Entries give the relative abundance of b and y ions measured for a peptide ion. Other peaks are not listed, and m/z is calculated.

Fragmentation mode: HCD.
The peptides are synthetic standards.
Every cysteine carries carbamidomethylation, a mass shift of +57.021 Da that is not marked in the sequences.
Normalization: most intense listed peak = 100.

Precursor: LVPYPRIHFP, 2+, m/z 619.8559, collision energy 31
BEGIN PEAKS
116.071 23 y1+
213.160 26 b2+
263.139 32 y2+
383.722 7 y6++
465.253 12 y7++
513.780 93 y8++
563.314 7 y9++
669.383 4 y5+
766.436 57 y6+
929.499 14 y7+
976.573 18 b8+
1026.552 100 y8+
1123.641 3 b9+
END PEAKS

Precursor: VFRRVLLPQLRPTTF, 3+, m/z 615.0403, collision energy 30
BEGIN PEAKS
166.086 100 y1+
267.134 15 y2+
280.177 10 b4++
329.711 5 b5++
386.253 13 b6++
442.795 22 b7++
465.234 10 y4+
480.269 45 y8++
555.351 7 b9++
611.893 4 b10++
689.943 7 b11++
720.938 5 y12++
734.420 12 y6+
862.478 8 y7+
959.531 43 y8+
END PEAKS

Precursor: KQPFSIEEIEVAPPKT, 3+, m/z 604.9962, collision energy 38
BEGIN PEAKS
120.066 3 y1+
221.637 4 y4++
248.160 6 y2+
257.161 5 b2+
345.213 19 y3+
415.724 1 b7++
442.266 100 y4+
480.245 1 b8++
501.282 3 b4+
513.303 17 y5+
588.314 6 b5+
612.372 5 y6+
701.398 7 b6+
741.414 9 y7+
830.441 9 b7+
854.498 2 y8+
959.483 19 b8+
983.541 1 y9+
1072.567 3 b9+
1201.610 4 b10+
END PEAKS

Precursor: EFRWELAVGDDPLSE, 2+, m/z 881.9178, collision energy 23
BEGIN PEAKS
148.060 4 y1+
235.092 38 y2+
277.118 1 b2+
348.177 1 y3+
433.219 7 b3+
445.229 73 y4+
466.735 1 b7++
516.269 2 b8++
560.256 14 y5+
602.293 1 b10++
619.299 5 b4+
659.807 9 b11++
675.283 3 y6+
708.333 35 b12++
732.305 67 y7+
743.862 2 y13++
748.341 15 b5+
764.875 27 b13++
808.391 29 b14++
817.396 1 y14++
831.373 30 y8+
861.425 26 b6+
902.410 19 y9+
932.462 37 b7+
1015.494 8 y10+
1031.531 100 b8+
1088.552 6 b9+
1144.537 1 y11+
1203.579 14 b10+
1318.606 47 b11+
1330.616 2 y12+
1486.717 1 y13+
1528.743 16 b13+
1615.775 1 b14+
END PEAKS

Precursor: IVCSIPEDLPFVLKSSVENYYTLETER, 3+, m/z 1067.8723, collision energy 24
BEGIN PEAKS
175.119 2 y1+
213.160 5 b2+
304.162 1 y2+
373.190 9 b3+
405.209 1 y3+
456.227 4 y7++
460.222 12 b4+
534.252 1 y4+
573.307 8 b5+
647.336 1 y5+
748.384 2 y6+
799.402 1 b7+
859.915 1 y14++
893.476 1 b16++
911.447 3 y7+
914.429 1 b8+
916.457 1 y15++
965.991 1 y16++
1027.513 1 b9+
1074.510 1 y8+
1088.052 6 y18++
1144.594 5 y19++
1188.553 2 y9+
1202.108 2 y20++
1266.629 1 y21++
1315.155 100 y22++
1371.697 4 y23++
1415.213 6 y24++
1495.229 5 y25++
1503.696 1 y12+
1590.728 3 y13+
1718.823 1 y14+
1831.907 1 y15+
END PEAKS

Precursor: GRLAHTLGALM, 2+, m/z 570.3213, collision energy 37
BEGIN PEAKS
150.058 12 y1+
214.130 2 b2+
263.142 14 y2+
268.159 16 b5++
318.682 46 b6++
375.224 10 b7++
398.251 5 b4+
403.735 100 b8++
439.254 35 b9++
535.310 19 b5+
636.358 11 b6+
749.442 5 b7+
806.463 11 b8+
877.500 23 b9+
990.584 3 b10+
END PEAKS

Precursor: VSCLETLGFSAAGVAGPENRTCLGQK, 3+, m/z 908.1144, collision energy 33
BEGIN PEAKS
147.113 21 y1+
347.138 25 b3+
630.312 23 y11++
665.830 19 y12++
743.875 23 y14++
779.394 23 y15++
814.912 32 y16++
858.428 24 y17++
931.963 18 y18++
960.473 58 y19++
1105.542 21 y9+
1202.595 35 y10+
1259.616 79 y11+
1330.653 100 y12+
1486.743 48 y14+
1557.780 22 y15+
END PEAKS